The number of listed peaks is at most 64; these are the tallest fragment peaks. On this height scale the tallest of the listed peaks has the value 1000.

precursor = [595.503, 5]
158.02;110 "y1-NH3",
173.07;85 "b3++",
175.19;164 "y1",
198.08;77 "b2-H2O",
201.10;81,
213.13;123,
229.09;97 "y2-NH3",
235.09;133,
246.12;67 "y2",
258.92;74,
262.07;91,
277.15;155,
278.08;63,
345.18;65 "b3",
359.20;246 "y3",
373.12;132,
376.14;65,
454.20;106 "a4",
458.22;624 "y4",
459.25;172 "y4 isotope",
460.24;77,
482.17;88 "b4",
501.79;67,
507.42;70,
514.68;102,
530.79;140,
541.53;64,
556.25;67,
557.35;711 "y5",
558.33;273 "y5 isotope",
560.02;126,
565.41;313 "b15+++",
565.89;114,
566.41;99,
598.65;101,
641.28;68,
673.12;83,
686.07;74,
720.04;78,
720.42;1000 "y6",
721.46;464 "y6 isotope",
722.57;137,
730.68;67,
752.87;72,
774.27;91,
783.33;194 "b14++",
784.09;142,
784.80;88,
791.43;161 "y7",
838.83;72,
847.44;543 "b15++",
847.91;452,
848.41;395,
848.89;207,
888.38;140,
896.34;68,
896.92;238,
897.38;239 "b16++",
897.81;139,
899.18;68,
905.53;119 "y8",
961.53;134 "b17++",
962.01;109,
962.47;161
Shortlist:
1. KSEHHLYKPQASSAEVEM(+15.99)NAYVVLAR	high, 99%
PTMs: oxidation on M18 | Elemental formula: C130H205N37O41S | Calculated monoisotopic mass: 2972.4814 Da | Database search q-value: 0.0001 | Measured neutral mass: 2972.479 Da

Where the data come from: This one is from Mus musculus. Digest: trypsin. Expect fragment mass errors of up to 0.5 m/z.